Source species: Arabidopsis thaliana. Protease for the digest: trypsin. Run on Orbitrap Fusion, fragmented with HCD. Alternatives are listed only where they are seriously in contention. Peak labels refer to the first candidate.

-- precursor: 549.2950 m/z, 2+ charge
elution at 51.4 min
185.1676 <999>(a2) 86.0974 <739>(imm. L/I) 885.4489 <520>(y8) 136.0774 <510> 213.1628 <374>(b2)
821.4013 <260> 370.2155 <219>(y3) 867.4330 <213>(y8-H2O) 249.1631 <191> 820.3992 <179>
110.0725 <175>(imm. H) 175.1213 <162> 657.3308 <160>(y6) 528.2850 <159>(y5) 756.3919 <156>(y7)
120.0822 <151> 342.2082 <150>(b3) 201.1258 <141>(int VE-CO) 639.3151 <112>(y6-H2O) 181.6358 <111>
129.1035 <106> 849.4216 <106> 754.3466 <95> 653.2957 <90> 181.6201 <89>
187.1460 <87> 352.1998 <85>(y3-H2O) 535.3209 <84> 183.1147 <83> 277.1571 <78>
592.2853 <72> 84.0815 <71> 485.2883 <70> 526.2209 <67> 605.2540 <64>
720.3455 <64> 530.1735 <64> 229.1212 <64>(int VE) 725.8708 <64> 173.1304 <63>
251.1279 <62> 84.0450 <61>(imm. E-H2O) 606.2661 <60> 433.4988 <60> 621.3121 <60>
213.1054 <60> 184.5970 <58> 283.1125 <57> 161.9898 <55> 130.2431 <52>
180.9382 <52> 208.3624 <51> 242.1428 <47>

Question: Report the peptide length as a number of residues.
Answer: Residues: 10.

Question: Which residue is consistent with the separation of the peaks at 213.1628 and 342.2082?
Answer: The gap comes to 129.0454. The residue that fits is glutamate (E), residue mass 129.0426.

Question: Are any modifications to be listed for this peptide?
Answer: No reportable modification.

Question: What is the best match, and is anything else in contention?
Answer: LVEVEGTHTL
Probability correct: 0.95
Other candidates: n/a

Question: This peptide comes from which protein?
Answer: SKS6 (AXX17_At1g38570, A0A178W7S3), residues 236 to 245; it is shared, with other genes numbering 9.

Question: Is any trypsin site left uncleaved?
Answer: No.

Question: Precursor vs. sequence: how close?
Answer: By calculation the m/z is 549.2955, which means an error of -0.9 ppm.